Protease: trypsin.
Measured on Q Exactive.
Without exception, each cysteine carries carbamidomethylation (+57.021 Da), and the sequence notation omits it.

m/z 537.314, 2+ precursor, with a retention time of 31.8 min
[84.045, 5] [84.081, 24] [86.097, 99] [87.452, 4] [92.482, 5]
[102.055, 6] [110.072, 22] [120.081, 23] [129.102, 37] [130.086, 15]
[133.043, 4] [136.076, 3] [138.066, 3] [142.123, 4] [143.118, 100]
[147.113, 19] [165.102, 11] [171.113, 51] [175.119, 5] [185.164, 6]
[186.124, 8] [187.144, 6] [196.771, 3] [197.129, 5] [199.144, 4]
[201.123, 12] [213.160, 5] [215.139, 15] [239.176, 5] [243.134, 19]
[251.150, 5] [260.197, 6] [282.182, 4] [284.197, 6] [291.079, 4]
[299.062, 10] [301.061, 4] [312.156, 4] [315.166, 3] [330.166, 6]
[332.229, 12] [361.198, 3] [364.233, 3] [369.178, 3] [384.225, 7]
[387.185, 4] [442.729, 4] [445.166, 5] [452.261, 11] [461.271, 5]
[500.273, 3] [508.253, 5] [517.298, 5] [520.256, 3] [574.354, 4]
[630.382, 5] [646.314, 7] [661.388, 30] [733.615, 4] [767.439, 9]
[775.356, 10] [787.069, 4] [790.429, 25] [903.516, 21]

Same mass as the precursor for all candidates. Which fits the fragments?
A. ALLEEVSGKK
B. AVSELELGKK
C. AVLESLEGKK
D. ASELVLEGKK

Option: C; peptide: AVLESLEGKK.

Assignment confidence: 99%
Matched peaks:
147.113  y1 +K
332.229  y3 +GK
461.271  y4 +E
574.354  y5 +L
661.388  y6 +S
790.429  y7 +E
903.516  y8 +L
452.261  y8++
171.113  b2 +AV
284.197  b3 +L
500.273  b5 +ES
129.102  y1-H2O
130.086  y1-NH3
143.118  a2
185.164  internal-VL-CO
186.124  internal-GK
201.123  internal-SL
213.160  internal-VL
215.139  internal-LE-CO
243.134  internal-LE
312.156  internal-LES-H2O
315.166  internal-EGK
330.166  internal-LES
387.185  internal-SLEG
84.045  imm(E-H2O)
84.081  imm(K-NH3)
86.097  imm(L/I)
102.055  imm(E)